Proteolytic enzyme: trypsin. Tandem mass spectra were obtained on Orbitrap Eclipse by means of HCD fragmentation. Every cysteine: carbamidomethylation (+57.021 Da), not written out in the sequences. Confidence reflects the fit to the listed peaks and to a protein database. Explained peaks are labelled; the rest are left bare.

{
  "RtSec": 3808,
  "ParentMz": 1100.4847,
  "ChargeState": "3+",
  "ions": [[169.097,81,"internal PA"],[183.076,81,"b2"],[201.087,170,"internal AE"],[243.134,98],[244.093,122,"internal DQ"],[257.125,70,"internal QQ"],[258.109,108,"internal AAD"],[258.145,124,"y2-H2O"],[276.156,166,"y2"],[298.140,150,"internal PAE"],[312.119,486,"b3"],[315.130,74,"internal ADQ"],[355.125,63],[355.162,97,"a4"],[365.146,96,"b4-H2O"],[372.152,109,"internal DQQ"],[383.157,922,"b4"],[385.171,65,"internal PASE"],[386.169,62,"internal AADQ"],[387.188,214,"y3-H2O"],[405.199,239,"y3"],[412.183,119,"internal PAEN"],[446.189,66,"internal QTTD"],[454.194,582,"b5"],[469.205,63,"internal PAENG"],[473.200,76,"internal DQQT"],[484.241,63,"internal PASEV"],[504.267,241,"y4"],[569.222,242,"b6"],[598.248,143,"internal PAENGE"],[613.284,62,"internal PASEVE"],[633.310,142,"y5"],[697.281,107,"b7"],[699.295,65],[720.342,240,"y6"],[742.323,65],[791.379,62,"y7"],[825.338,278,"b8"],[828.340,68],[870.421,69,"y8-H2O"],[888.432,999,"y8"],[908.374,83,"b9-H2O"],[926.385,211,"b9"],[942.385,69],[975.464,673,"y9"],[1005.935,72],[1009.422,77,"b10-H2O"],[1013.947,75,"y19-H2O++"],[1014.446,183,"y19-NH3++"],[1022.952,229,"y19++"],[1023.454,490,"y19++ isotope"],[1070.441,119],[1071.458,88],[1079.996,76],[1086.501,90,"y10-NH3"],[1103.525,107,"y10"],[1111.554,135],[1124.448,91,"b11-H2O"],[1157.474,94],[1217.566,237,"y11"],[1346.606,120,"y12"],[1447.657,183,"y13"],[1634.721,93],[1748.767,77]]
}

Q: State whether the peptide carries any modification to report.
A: Yes, it is modified: cyclisation to pyroglutamate on the N-terminus.

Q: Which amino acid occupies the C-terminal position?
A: The residue is lysine (K).

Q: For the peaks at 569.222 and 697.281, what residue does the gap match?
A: The peaks are 128.059 apart, matching glutamine (Q) with residue mass 128.059.

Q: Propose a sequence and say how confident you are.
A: (-17.03)-QAEAADQQTTDLPAENGETENQSPASEVEEK [secure, 99%]

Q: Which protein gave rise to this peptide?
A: High mobility group nucleosomal binding domain 1 (LOC100754560, A0A8C2LL87), residues 62 to 92.

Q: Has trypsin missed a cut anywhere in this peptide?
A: Zero.